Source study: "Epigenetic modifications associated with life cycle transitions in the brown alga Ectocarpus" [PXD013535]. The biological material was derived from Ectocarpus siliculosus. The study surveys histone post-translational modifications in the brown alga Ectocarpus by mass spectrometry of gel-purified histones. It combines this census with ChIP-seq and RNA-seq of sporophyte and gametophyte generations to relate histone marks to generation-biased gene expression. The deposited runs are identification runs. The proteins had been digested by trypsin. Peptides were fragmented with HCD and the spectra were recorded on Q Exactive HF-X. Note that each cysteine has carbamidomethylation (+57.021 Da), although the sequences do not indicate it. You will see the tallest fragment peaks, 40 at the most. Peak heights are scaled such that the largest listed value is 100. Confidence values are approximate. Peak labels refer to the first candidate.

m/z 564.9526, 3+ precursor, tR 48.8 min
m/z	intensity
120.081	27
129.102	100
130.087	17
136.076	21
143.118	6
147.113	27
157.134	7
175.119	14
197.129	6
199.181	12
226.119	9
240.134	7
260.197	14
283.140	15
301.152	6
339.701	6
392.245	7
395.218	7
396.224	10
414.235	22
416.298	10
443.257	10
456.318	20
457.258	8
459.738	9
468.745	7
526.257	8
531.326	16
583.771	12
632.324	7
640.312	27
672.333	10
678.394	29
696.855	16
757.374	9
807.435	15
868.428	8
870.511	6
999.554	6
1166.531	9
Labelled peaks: Imm-F (120.081), y1-H2O (129.102), y1-NH3 (130.087), y1 (147.113), y2 (260.197), b3-H2O (283.140), b3 (301.152), y5^2 (339.701), y6-H2O^2 (395.218), b4-H2O (396.224), b4 (414.235), y3 (416.298), y7-H2O^2 (459.738), y7^2 (468.745), y8^2 (526.257), y4 (531.326), y9^2 (583.771), y10^2 (640.312), y5 (678.394), y11^2 (696.855), b7 (757.374), y6 (807.435), y9 (1166.531)
Ranked matches: {"GDKIIDDEEFDRLK": "high, 99%"}
PTMs: none
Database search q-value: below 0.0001
From protein: Uncharacterized protein (Esi_0163_0075, D7FM52)
Species: Ectocarpus siliculosus
Measured neutral mass: 1691.836 Da
Further peaks fit a co-eluting peptide: KEEWVPVLK [z=2] - y4 (456.318), b5 (672.333), y7 (870.511), y8 (999.554)